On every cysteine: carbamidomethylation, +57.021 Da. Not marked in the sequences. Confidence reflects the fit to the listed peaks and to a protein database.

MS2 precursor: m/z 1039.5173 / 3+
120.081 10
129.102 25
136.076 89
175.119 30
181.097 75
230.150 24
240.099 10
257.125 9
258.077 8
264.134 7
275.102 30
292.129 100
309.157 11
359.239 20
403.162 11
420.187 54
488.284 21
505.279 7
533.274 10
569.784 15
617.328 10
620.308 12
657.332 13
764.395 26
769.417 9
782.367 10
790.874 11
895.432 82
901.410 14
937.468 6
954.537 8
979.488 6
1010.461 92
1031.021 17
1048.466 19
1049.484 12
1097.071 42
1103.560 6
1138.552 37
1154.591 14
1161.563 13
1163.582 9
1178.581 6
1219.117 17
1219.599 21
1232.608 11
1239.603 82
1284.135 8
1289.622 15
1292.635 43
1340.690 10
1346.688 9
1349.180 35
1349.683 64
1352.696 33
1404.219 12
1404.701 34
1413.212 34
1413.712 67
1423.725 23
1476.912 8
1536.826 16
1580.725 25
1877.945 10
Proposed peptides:
#1 YQQLFEDIRGQSDIAITKDMFEEALR [confident]
PTMs: none | Formula: C137H214N36O45S | Monoisotopic mass: 3115.5284 Da | Error: +0.5 ppm | Taxon: Homo sapiens | Observed mass: 3115.530 Da | Residues the ladder does not order: Y1-Q2, I8-D13, A24-L25
Fragment matches:
120.081	imm(F)
136.076	imm(Y)
175.119	y1
230.150	internal-TK
257.125	internal-QQ
264.134	a2
275.102	b2-NH3
292.129	b2
359.239	y3
403.162	b3-NH3
420.187	b3
488.284	y4
505.279	a4
533.274	b4
569.784	y9^2
617.328	y5
620.308	y10^2
764.395	y6
782.367	b13-NH3^2
790.874	b13^2
895.432	y7
1010.461	y8
1097.071	y19^2
1138.552	y9
1154.591	y20^2
1219.117	y21^2
1232.608	b10-H2O
1239.603	y10
1284.135	y22-NH3^2
1292.635	y22^2
1340.690	y23-NH3^2
1349.180	y23^2
1349.683	y23^2+i
1352.696	y11
1404.219	y24-H2O^2
1404.701	y24-NH3^2
1413.212	y24^2
1413.712	y24^2+i
1423.725	y12
1536.826	y13
1580.725	b13
1877.945	b16

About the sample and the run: The sample was prepared from Homo sapiens. Sample details: clinical group: histologically normal; time: fetal; material: ovary; extract: basic reversed-phase peptide fractionation; method: basic reversed-phase fractionation, LTQ Orbitrap Elite; fraction: 15. Peptides were generated by digestion with trypsin. Fragmented by HCD.